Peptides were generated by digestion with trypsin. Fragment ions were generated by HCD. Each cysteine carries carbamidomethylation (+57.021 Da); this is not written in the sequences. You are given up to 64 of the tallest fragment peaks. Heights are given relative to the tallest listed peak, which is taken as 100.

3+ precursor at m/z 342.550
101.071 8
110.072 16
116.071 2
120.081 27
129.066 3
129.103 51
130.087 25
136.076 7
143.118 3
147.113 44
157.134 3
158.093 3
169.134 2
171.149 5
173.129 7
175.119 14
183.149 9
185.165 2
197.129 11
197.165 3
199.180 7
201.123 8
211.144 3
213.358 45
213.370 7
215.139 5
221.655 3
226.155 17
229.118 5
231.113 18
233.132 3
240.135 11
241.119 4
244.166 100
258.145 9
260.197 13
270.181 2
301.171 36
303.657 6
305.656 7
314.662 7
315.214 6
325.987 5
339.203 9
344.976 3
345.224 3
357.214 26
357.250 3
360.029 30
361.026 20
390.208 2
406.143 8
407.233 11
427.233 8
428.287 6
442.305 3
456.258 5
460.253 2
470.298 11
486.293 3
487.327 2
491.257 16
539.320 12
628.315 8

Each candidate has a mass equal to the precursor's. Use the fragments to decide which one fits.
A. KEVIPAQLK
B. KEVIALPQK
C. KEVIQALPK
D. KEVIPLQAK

Answer: C
b and y ions matched in the spectrum: 5 for A, 4 for B, 7 for C and 4 for D.

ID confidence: high, 99%
Peaks accounted for: 147.113 is y1; 244.166 is y2; 357.250 is y3; 428.287 is y4; 258.145 is b2; 357.214 is b3; 470.298 is b4; 129.103 is y1-H2O; 130.087 is y1-NH3; 226.155 is y2-H2O; 539.320 is y5-NH3; 240.135 is b2-H2O; 241.119 is b2-NH3; 339.203 is b3-H2O; 442.305 is a4; 101.071 is Imm-Q